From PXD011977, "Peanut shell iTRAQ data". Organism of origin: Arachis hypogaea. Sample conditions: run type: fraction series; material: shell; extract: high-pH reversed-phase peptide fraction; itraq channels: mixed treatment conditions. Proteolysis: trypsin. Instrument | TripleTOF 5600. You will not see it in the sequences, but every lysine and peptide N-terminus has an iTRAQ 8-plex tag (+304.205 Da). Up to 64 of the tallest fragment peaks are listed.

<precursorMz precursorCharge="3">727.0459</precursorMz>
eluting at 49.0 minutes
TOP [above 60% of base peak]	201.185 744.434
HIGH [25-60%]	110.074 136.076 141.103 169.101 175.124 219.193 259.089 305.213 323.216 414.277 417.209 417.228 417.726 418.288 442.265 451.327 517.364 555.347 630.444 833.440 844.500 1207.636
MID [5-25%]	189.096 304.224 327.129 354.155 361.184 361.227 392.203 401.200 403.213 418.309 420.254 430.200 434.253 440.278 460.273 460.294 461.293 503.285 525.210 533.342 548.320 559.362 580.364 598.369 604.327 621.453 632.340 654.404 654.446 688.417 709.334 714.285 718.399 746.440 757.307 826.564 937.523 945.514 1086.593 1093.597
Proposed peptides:
1. HLYDLFNQ(deam)VGQVVSVR 50%
2. HLYDLFNQVGQVVSVR as its M+1 isotope 20%
3. HLYDLFN(deam)QVGQVVSVR 5%
4. HLYDLFNQVGQ(deam)VVSVR 5%
Measured neutral mass: 2178.116 Da
Interpreted peaks (top candidate):
460.294 y4
559.362 y5
744.434 y7
1086.593 y10
442.265 b1
555.347 b2
833.440 b4
417.228 b4++
1093.597 b6
1207.636 b7
604.327 b7++
414.277 a1
110.074 H immonium
136.076 Y immonium
305.213 tag ion
417.726 b4++ isotope